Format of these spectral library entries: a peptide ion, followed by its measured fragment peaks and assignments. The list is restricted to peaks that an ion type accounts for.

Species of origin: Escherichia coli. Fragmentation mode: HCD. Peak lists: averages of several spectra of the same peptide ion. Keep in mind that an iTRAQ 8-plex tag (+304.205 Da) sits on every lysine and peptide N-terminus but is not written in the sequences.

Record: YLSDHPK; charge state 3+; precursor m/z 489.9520
110.07 100% "immonium H"
136.08 6% "immonium Y"
274.69 11% "y2 2+"
305.21 10% "whole tag"
440.28 5% "a1"
451.32 18% "y1"
468.28 17% "b1"
548.37 20% "y2"
581.36 5% "b2"
783.42 17% "b4"
Reliability: confident, 99%

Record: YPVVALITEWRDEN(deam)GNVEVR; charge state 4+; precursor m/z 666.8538
102.06 16% "immonium E"
136.08 32% "immonium Y"
159.09 70% "immonium W"
169.13 17% "internal PV-CO"
175.12 40% "y1"
197.13 16% "internal PV"
274.19 37% "y2"
305.21 25% "whole tag"
440.28 15% "a1"
468.28 100% "b1"
664.40 49% "b3"
673.37 36% "y6"
687.83 17% "y11 2+"
688.33 18% "y11 2+ 13C"
763.46 14% "b4"
802.88 31% "y13 2+"
834.50 22% "b5"
859.42 21% "y14 2+"
859.92 24% "y14 2+ 13C"
951.48 17% "y16 2+"
Reliability: confident, 99%

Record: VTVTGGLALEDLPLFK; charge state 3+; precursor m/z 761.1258
102.06 25% "immonium E"
305.21 59% "whole tag"
326.17 26% "internal DLP"
404.28 72% "b1"
451.32 100% "y1"
598.39 63% "y2"
604.40 28% "b3"
808.53 94% "y4"
819.49 84% "b6"
932.58 41% "b7"
1003.61 65% "b8"
Reliability: confident, 99%